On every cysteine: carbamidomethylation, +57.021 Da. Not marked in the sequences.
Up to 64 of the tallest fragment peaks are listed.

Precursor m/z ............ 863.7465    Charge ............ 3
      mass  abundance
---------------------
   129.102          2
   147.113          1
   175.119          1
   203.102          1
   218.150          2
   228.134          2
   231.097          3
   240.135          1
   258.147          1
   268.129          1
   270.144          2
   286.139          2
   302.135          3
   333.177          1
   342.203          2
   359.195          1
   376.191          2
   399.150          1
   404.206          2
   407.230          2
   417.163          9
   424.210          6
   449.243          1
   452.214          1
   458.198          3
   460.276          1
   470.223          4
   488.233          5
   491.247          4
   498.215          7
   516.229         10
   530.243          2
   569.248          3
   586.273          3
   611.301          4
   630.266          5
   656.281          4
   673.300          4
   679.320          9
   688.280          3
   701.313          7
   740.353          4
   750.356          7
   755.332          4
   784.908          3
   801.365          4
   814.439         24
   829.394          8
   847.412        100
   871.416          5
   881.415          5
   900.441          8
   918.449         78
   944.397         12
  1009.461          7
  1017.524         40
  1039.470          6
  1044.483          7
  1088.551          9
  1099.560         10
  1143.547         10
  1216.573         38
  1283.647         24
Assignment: TEADVIGDVSGAGTNNAVAPATSSADAK
Match probability: 0.99
Elemental formula: C105H173N31O45
Bond coverage: 18 of 27
Protein: 26S proteasome regulatory subunit RPN2 C-terminal domain-containing protein (PPAR00522_LOCUS11, A0A7S0Y936)
Protein positions: 51-78
Observed mass: 2588.218 Da
Identified fragments:
- y(9), 847.412
- y(10), 918.449
- y(11), 1017.524
- b(5), 516.229
- y(7), 679.320
- b(4), 417.163
- y(12), 1088.551
- y(9)-H2O, 829.394
- b(9), 900.441
- y(8), 750.356
- b(11), 1044.483
- b(5)-H2O, 498.215
- y(9)++, 424.210
- a(5), 488.233
- y(5), 491.247
- b(8), 801.365
- b(6)-H2O, 611.301
- b(2), 231.097
- b(3), 302.135
- int ADV, 286.139
- y(2), 218.150
- y(1)-H2O, 129.102
- int PAT, 270.144
- y(4), 404.206
- b(4)-H2O, 399.150
- a(2), 203.102
- y(3), 333.177
- y(1), 147.113
- int APA, 240.135

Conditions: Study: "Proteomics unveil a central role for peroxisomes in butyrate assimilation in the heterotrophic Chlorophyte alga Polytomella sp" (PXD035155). The sample analysed here came from Polytomella sp. SAG 198.80. Sample details: strain: SAG 198.80; material: cells; medium: HBP medium with butyrate (1 gC/L); time: exponential growth phase. The digestion used trypsin. Mass spectrometer used: Q Exactive HF.